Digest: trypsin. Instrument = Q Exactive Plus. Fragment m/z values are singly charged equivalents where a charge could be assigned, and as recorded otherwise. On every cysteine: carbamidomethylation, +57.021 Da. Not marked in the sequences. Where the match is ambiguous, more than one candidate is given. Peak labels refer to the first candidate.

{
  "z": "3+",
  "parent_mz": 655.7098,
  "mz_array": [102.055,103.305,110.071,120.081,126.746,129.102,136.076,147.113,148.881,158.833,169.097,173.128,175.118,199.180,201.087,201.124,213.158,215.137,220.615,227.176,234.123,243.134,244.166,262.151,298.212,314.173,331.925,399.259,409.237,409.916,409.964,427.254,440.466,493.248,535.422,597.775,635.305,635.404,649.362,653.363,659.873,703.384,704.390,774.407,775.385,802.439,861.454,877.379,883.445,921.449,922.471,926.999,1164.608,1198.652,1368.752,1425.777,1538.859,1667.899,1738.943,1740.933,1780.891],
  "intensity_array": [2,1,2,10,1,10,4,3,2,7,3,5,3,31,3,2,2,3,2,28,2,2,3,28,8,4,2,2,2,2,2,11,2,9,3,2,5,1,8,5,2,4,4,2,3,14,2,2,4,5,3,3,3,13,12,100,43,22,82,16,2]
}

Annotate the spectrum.
102.055 immonium E | 169.097 internal AP | 173.128 internal VT-CO | 175.118 y1 | 199.180 a2 | 201.087 internal AE | 201.124 internal VT | 213.158 internal LV | 215.137 internal TL | 227.176 b2 | 243.134 internal EI | 262.151 y2 | 298.212 b3 | 314.173 internal LAE | 399.259 a4 | 427.254 b4 | 649.362 y12++ | 704.390 y14-H2O++ | 861.454 y17-NH3++ | 1198.652 y11 | 1368.752 y13 | 1425.777 y14 | 1538.859 y15 | 1667.899 y16 | 1738.943 y17

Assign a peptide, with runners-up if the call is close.
LLAEIGAVTLVSAPRPDSR (confidence 99%)

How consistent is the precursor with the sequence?
The error is +1.1 ppm relative to the theoretical m/z of 655.7091.

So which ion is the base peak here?
m/z 1425.777, ion y14, the last 14 residues (GAVTLVSAPRPDSR), charge 1+.

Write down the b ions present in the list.
b2, b3 and b4.